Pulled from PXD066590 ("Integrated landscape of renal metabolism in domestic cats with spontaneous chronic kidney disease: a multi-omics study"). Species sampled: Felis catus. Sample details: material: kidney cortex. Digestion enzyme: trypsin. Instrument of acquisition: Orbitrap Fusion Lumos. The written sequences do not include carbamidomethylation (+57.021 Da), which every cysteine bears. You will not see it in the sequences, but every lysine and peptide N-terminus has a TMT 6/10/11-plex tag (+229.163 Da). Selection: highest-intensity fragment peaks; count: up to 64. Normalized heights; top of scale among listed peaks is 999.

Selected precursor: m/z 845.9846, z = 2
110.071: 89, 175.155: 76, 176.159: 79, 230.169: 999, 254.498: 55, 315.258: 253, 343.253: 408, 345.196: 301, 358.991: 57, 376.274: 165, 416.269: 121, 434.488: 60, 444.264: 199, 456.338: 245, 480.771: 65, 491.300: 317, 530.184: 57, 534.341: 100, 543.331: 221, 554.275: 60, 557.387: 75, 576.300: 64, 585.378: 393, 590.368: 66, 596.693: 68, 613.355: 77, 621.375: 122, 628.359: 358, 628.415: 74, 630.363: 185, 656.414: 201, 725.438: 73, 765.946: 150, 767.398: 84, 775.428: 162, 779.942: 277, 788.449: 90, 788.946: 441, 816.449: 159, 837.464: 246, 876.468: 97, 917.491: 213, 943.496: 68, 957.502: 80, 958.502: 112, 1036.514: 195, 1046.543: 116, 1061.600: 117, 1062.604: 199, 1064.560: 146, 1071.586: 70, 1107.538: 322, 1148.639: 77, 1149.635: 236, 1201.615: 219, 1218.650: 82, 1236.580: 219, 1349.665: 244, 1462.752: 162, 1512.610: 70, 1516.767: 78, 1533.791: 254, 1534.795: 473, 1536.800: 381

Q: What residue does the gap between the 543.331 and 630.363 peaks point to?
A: The interval measures 87.032 and matches serine (S), residue mass 87.032.

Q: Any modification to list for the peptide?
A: Nope.

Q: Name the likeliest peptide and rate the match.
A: DVVSPTEISSAK
Posterior probability: 0.99
Alternative assignments: nothing close

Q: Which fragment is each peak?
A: 230.169 = intact tag | 345.196 = b1 | 376.274 = y1 | 416.269 = a2 | 444.264 = b2 | 534.341 = y3 | 543.331 = b3 | 621.375 = y4 | 630.363 = b4 | 837.464 = precursor-NH3²⁺ | 957.502 = b7 | 1061.600 = y8 | 1148.639 = y9

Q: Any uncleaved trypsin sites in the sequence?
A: The peptide contains none.

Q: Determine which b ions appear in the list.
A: b1, b2, b3, b4 and b7.

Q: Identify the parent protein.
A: Microtubule-associated protein (MAP4, A0ABI8AQJ9), residues 400 to 411.